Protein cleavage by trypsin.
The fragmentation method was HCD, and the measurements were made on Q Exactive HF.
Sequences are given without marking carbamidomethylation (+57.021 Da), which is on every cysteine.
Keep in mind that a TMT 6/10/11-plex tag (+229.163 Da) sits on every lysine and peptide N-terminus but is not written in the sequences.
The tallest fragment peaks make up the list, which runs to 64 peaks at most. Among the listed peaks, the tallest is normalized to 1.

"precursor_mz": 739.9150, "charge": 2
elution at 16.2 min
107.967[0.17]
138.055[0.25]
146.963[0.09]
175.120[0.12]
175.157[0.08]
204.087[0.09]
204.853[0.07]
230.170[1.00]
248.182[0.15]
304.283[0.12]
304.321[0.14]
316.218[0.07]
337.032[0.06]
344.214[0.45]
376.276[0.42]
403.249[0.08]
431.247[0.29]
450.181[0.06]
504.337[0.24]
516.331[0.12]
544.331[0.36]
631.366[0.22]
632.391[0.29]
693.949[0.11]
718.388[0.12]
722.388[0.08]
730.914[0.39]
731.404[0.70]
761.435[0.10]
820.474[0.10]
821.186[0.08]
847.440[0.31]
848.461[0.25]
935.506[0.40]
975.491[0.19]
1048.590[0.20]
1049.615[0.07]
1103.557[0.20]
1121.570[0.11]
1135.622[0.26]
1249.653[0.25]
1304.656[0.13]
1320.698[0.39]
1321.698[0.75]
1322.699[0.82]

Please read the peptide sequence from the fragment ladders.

Since the precursor at m/z 739.9150 has charge 2+, its neutral mass is 1477.815 Da.

y ladder (C-terminus first), start = water + proton (19.018):
y1 376.276: +357.258 = K(+229.16)
y2 504.337: +128.061 = Q
y3 632.391: +128.054 = Q
y4 761.435: +129.044 = E
y5 848.461: +87.026 = S
y6 935.506: +87.045 = S
y7 1048.590: +113.084 = L/I
y8 1135.622: +87.032 = S
Gap between the last y ion and the whole peptide (MH+): 343.20 = N with the terminal +229.16

b ions in order from the N-terminus, measured from a proton (1.007):
b1 344.214: +343.207 = N with the terminal +229.16
b2 431.247: +87.033 = S
b3 544.331: +113.084 = L/I
b4 631.366: +87.035 = S
b5 718.388: +87.022 = S
b6 847.440: +129.052 = E
b7 975.491: +128.051 = Q
b8 1103.557: +128.066 = Q
From: last b ion; to: whole peptide (MH+ - H2O); difference: 357.26 = K(+229.16)

Answer: the peptide is NSLSSEQQK, with calculated mass 1477.814 Da. The mass differences alone cannot distinguish L from I.

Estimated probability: 0.99
Fragment assignments: y(1) = 376.276; y(2) = 504.337; y(3) = 632.391; y(4) = 761.435; y(5) = 848.461; y(6) = 935.506; y(7) = 1048.590; y(8) = 1135.622; b(1) = 344.214; b(2) = 431.247; b(3) = 544.331; b(4) = 631.366; b(5) = 718.388; b(6) = 847.440; b(7) = 975.491; b(8) = 1103.557; a(1) = 316.218; a(2) = 403.249; a(3) = 516.331; precursor-H2O^2+ = 730.914; precursor-NH3^2+ = 731.404; intact tag = 230.170